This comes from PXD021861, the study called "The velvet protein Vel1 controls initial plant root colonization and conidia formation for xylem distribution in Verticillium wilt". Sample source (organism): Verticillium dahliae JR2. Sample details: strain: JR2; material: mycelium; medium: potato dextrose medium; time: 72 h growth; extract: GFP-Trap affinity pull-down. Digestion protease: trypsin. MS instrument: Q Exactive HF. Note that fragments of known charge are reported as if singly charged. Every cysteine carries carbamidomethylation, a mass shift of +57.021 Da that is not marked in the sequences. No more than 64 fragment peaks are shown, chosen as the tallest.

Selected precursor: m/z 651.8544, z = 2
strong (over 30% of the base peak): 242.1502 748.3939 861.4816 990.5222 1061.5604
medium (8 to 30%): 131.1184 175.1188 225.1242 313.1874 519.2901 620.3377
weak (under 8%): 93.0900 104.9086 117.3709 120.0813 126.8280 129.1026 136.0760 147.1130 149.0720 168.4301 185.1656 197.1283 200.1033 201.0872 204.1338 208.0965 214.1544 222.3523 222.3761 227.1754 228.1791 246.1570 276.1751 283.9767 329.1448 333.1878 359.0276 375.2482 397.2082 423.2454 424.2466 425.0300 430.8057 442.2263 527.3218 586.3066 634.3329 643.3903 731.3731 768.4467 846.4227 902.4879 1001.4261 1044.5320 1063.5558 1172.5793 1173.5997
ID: LQAELQTSVSAR
Assignment confidence: very strong, 99%
Modifications: none | Formula: C54H95N17O20 | Theoretical neutral mass: 1301.6939 Da | Mass error: +0.2 ppm | Matched intensity: 78% | Backbone bonds with an ion: 9 of 11 | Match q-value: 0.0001 | Source protein: Prefoldin subunit 6 (BJF96_g5778, A0A2J8DT38) | Residues: 16-27 | Protein's organism: Verticillium dahliae | Observed mass: 1301.694 Da
Ions assigned:
y(10): 1061.5604
b(2): 242.1502
y(8): 861.4816
y(7): 748.3939
y(9): 990.5222
y(6): 620.3377
b(2)-NH3: 225.1242
y(1): 175.1188
b(3): 313.1874
y(5): 519.2901
y(3): 333.1878
b(4): 442.2263
y(11)-NH3: 1172.5793
y(11)-H2O²⁺: 586.3066
int QA: 200.1033
int QAE: 329.1448
y(7)-NH3: 731.3731
a(2): 214.1544
int AE: 201.0872
y(2): 246.1570
y(10)-NH3: 1044.5320